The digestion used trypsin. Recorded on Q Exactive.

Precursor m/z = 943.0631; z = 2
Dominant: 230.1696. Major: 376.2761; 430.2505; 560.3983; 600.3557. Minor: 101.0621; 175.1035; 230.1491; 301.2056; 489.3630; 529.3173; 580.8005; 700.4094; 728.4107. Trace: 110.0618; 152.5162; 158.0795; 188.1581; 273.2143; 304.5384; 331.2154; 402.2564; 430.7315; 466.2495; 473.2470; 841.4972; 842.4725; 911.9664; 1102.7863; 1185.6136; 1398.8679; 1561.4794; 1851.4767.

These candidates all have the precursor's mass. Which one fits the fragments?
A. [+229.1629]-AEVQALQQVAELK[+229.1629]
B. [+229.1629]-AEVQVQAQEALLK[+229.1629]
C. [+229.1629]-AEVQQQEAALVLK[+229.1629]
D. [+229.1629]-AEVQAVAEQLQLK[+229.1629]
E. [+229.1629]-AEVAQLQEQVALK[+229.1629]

E
The b and y ion matches total 7 for A, 5 for B, 5 for C, 6 for D and 9 for E.

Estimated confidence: 99%
Fragment ions: 376.2761: y_1 +K[+229.1629] | 489.3630: y_2 +L | 560.3983: y_3 +A | 301.2056: b_1 +[+229.1629]-A | 430.2505: b_2 +E | 529.3173: b_3 +V | 600.3557: b_4 +A | 728.4107: b_5 +Q | 841.4972: b_6 +L | 273.2143: a_1 | 402.2564: a_2 | 230.1696: cleaved tag